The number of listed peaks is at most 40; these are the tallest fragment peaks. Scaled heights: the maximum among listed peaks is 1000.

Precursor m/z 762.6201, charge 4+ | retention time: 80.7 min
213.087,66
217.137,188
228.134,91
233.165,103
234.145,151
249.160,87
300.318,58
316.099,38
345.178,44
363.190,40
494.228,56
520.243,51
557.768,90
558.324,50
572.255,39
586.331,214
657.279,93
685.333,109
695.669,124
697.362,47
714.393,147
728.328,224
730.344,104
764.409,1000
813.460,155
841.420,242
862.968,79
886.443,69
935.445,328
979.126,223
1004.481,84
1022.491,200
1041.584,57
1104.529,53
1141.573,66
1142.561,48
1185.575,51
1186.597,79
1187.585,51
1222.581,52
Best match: IMTFRPSMEEFREFNKYLAYMESK (90%)
PTMs: none
Theoretical neutral mass: 3046.4391 Da
Precursor error: +4.0 ppm
Intensity explained: 28%
From protein: Lysine-specific demethylase 4C (Kdm4c, Q8VCD7)
Position in protein: 16-39
Protein's organism: Mus musculus
Order taken from the database: I1-E10, F11-K16, S23-K24
Assignments:
- a2, 217.137
- y2, 234.145
- y3-H2O, 345.178
- y3, 363.190
- y4, 494.228
- y5, 657.279
- y6, 728.328
- y7, 841.420
- y8, 1004.481
- b16²⁺, 1022.491
- b19-NH3²⁺, 1187.585
- b10, 1222.581

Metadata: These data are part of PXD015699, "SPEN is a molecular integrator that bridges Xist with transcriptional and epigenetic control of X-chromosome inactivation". Species sampled: Mus musculus. Experimental condition: material: nuclear extract; extract: GFP-trap immunoprecipitate. Protein cleavage by trypsin. Fragment spectra were generated by HCD and measured on Q Exactive HF-X.